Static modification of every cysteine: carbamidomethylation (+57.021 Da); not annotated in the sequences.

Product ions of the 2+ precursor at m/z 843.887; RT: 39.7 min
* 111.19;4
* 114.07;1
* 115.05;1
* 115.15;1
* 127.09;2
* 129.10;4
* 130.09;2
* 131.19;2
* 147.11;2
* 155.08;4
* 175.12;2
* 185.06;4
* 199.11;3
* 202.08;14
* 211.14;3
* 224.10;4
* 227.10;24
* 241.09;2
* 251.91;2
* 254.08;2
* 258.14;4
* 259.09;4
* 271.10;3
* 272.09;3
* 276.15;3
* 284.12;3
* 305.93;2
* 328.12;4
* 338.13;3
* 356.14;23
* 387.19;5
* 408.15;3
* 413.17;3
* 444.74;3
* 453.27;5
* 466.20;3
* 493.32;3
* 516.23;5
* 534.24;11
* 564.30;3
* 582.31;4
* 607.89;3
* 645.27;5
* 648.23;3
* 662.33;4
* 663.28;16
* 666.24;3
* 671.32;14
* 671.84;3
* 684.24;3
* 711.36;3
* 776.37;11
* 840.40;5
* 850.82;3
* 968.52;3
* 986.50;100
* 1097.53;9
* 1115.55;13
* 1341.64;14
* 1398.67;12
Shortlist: {"SNSGPEEPLLEEEEK": 0.99}
Modified residues: none
Formula: C70H111N17O31
Calculated monoisotopic mass: 1685.7632 Da
Share of listed intensity explained: 83%
Backbone bonds with an ion: 10 of 14
Source protein: Reticulon-2 (RTN2, O75298)
Position in protein: 227-241
Taxon: Homo sapiens
Order not fixed by the main ion series: S1-N2, P5-E6, P8-L9
Peak identities:
- 986.50: y8
- 227.10: int(PE)
- 356.14: int(PEE)
- 663.28: y5
- 202.08: b2
- 1341.64: y11
- 671.32: y11++
- 1115.55: y9
- 1398.67: y12
- 776.37: y6
- 534.24: y4
- 1097.53: y9-H2O
- 645.27: y5-H2O
- 387.19: y3-H2O
- 516.23: y4-H2O
- 259.09: int(EE)
- 258.14: y2-H2O
- 129.10: y1-H2O
- 155.08: int(GP)
- 328.12: b4-H2O
- 185.06: b2-NH3
- 662.33: y11-H2O++
- 684.24: b7-NH3
- 271.10: b3-H2O
- 711.36: int(PLLEEE)
- 284.12: int(GPE)
- 211.14: int(PL)
- 199.11: int(PE-CO)
- 338.13: int(PEE-H2O)
- 276.15: y2
- 413.17: int(GPEE)
- 272.09: b3-NH3
- 147.11: y1
- 130.09: y1-NH3
- 127.09: int(GP-CO)

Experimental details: The sample under study is from Homo sapiens. Tandem mass spectra were obtained by HCD.